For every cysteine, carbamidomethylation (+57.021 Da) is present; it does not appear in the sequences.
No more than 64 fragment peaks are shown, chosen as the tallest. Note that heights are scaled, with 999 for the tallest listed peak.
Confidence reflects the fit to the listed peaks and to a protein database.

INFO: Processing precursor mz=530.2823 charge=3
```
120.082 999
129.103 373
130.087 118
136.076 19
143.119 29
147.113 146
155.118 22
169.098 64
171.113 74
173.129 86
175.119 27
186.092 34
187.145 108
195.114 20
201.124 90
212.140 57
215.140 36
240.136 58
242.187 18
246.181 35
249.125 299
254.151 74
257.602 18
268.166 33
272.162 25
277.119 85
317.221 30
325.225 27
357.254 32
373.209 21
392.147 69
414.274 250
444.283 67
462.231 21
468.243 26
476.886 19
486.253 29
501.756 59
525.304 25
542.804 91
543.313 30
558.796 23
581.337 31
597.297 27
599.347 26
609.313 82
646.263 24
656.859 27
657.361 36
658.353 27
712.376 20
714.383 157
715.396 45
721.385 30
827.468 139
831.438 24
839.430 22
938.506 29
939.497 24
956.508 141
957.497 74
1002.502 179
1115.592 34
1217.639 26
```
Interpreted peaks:
ion	m/z
y1 +K	147.113
y2 +V	246.181
y3 +A	317.221
y4 +P	414.274
y5 +E	543.313
y5++	272.162
y6 +N	657.361
y7 +G	714.383
y8 +L	827.468
y9 +E	956.508
y10++ +K	542.804
y11++ +L	599.347
y12++ +D	656.859
y13++ +E	721.385
b2 +FE	277.119
b3 +D	392.147
y1-H2O	129.103
y1-NH3	130.087
y5-H2O	525.304
y9-H2O	938.506
y13-H2O++	712.376
a2	249.125
int. LG-CO	143.119
int. PA	169.098
int. LG	171.113
int. LK	242.187
int. PAV	268.166
immonium F	120.082
Suggested sequence: FEDLKELGNEPAVK (very strong)
Modifications: none
Molecular formula: C71H113N17O24
Mass error: +6.7 ppm
Bond coverage: 13 of 13
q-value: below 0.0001
Order not fixed by the main ion series: none

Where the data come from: The sample originates from Arabidopsis thaliana. Experimental condition: strain: Col-0; genotype: wild type; material: seedlings (cotyledons); treatment: lincomycin; time: 6 days after sowing; extract: soluble protein fraction. Cleavage enzyme: trypsin. The mass spectrometer used for acquisition was Q Exactive.